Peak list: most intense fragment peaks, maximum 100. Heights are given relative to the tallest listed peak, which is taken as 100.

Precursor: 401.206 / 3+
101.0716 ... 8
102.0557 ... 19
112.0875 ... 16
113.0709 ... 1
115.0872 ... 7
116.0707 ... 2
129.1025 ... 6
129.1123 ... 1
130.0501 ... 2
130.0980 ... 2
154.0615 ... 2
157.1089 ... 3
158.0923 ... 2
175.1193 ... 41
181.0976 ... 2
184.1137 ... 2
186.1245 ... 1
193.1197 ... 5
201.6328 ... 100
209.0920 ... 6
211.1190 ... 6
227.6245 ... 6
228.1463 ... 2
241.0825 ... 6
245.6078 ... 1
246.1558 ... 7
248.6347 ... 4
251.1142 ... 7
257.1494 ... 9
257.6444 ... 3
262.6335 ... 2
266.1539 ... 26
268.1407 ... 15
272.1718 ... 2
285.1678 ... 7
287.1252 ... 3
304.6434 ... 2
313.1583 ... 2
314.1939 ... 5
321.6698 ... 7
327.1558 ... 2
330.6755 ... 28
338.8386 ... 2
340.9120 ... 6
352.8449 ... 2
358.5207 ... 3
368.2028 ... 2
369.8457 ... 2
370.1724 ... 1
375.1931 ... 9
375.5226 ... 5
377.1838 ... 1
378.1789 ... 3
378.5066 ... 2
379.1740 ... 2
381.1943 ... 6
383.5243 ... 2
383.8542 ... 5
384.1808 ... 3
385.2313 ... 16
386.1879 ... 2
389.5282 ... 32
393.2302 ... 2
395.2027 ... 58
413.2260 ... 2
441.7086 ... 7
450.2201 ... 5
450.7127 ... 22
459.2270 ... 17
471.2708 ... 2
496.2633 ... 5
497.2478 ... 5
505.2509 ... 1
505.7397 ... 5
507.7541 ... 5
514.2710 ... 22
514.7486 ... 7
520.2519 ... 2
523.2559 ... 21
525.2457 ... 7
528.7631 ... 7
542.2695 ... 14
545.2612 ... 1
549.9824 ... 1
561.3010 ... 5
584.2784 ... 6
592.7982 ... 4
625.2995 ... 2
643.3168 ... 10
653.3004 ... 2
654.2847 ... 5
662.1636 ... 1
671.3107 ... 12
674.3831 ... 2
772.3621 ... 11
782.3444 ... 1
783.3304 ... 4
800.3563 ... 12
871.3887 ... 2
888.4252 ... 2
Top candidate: QRQEEEARR - secure, 99%
Modified residues: none | Calculated monoisotopic mass: 1200.5959 Da | Bonds covered: 8 of 8 | From protein: 26S proteasome non-ATPase regulatory subunit 4 (PSMD4, P55036) | Protein positions: 229-237 | Residues the ladder does not order: none
Interpreted peaks:
201.6328  y3++
175.1193  y1+
330.6755  y5++
266.1539  y4++
514.2710  y4-NH3+
450.7127  y7-NH3++
102.0557  Imm-E
459.2270  y7++
385.2313  a3+
112.0875  Imm-R-NH3
268.1407  b2-NH3+
542.2695  b4+
671.3107  b5+
800.3563  b6+
772.3621  y6-NH3+
643.3168  y5-NH3+
257.1494  y4-H2O++
101.0716  a1+
321.6698  y5-H2O++
525.2457  b4-NH3+
528.7631  y8-NH3++
285.1678  b2+
450.2201  y7-H2O++
193.1197  y3-NH3++
314.1939  y2-NH3+
654.2847  b5-NH3+
505.7397  b8-NH3++
783.3304  b6-NH3+
257.6444  y4-NH3++
157.1089  y1-H2O+
358.5207  y8+++
386.1879  y6-H2O++
413.2260  b3+
262.6335  b4-H2O++
158.0923  y1-NH3+
327.1558  b5-H2O++
653.3004  b5-H2O+
871.3887  b7+
228.1463  internal AR
782.3444  b6-H2O+
129.1123  Imm-R

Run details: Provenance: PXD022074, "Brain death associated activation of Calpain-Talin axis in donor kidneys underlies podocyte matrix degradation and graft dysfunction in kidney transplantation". Sample: Homo sapiens. The protease here was trypsin. Instrument | Q Exactive HF.